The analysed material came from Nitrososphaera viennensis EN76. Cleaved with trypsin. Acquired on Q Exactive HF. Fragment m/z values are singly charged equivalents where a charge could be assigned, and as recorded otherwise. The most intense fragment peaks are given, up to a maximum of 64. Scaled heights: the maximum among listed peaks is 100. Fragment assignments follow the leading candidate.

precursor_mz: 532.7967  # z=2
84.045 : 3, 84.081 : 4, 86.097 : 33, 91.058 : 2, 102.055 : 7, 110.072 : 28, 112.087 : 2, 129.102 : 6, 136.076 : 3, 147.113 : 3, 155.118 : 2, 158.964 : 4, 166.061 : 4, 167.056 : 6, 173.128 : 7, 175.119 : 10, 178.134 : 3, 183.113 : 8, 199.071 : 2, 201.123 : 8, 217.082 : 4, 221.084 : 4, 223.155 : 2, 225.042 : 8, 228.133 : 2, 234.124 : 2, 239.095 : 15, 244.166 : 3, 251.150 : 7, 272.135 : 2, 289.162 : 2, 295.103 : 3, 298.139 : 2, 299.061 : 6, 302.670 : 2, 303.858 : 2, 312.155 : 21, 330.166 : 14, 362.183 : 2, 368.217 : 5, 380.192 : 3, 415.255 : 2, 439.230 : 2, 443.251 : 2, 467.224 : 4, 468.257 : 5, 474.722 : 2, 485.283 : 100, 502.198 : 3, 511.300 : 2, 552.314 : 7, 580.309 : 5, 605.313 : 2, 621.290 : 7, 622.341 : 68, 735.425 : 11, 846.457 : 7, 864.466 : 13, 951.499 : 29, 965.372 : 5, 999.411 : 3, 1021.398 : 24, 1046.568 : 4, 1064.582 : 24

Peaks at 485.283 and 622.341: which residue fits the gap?
The spacing comes out at 137.058. That corresponds to histidine (H), residue mass 137.059.

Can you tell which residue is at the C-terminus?
Arginine, i.e. R.

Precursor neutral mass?
1063.579 Da. Working: subtract the proton mass 1.00728 from the m/z, then multiply by 2.

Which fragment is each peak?
y1 +R at 175.119, y2 +N at 289.162, y4 +PV at 485.283, y5 +H at 622.341, y6 +I at 735.425, y6 2+ at 368.217, y7 +E at 864.466, y8 +S at 951.499, b2 +LS at 201.123, b3 +E at 330.166, b4 +I at 443.251, b5 +H at 580.309, y2-NH3 at 272.135, y4-NH3 at 468.257, y5-NH3 at 605.313, y7-H2O at 846.457, b2-H2O at 183.113, b3-H2O at 312.155, a2 at 173.128, a4 at 415.255, a5 at 552.314, prec at 1064.582, SE-H2O internal at 199.071, SE internal at 217.082, IH-CO internal at 223.155, IH internal at 251.150, EIH-H2O internal at 362.183, EIH internal at 380.192, SEIH internal at 467.224, imm E-H2O at 84.045, imm L/I at 86.097, imm E at 102.055, imm H at 110.072, imm R-NH3 at 112.087

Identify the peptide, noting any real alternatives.
#1 LSEIHPVNR (prob. 99%)

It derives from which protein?
Putative amino acid transporter (NVIE_026360, A0A060HP80), residues 350 to 358.

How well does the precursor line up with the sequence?
The theoretical m/z is 532.7960, which gives an error of +1.3 ppm.

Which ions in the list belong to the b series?
b2, b3, b4 and b5.